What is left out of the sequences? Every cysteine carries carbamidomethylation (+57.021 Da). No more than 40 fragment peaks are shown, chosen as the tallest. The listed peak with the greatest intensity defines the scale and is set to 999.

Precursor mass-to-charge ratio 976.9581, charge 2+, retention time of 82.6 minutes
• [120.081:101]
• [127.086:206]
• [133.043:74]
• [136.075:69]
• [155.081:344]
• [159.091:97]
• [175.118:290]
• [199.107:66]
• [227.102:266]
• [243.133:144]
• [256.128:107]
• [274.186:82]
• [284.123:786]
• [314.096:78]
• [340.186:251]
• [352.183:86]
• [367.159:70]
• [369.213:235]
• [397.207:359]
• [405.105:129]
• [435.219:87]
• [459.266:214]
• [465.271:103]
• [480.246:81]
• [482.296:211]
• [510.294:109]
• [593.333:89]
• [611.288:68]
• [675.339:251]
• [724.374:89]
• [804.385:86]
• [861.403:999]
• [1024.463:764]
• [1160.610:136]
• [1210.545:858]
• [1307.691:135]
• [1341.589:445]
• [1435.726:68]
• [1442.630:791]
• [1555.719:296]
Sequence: GPELLTM[Oxidation]WFGESEANVR via the M+1 peak
Assignment confidence: 90%
Modified residues: oxidation on M7
Monoisotopic mass: 1950.9146 Da
Matched intensity: 70%
Bonds covered: 11 of 16
Stretches of unproven order: G1-P2, M7-F9, S12-E13, A14-N15
Marked peaks: 175.12 is y1, 274.19 is y2, 459.27 is y4, 675.34 is y6, 804.39 is y7, 861.40 is y8, 1341.59 is y11, 1442.63 is y12, 1555.72 is y13, 155.08 is b2, 284.12 is b3, 397.21 is b4, 510.29 is b5, 593.33 is b6-18, 127.09 is a2, 256.13 is a3, 369.21 is a4, 482.30 is a5, 199.11 is int PE-28, 227.10 is int PE, 243.13 is int EL, 340.19 is int PEL, 120.08 is Imm-F, 159.09 is Imm-W

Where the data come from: Organism(s): Mus musculus. Sample conditions: material: male germ cells; fraction: fraction 3. The protease used was trypsin. Spectra from Q Exactive HF, fragmentation method HCD.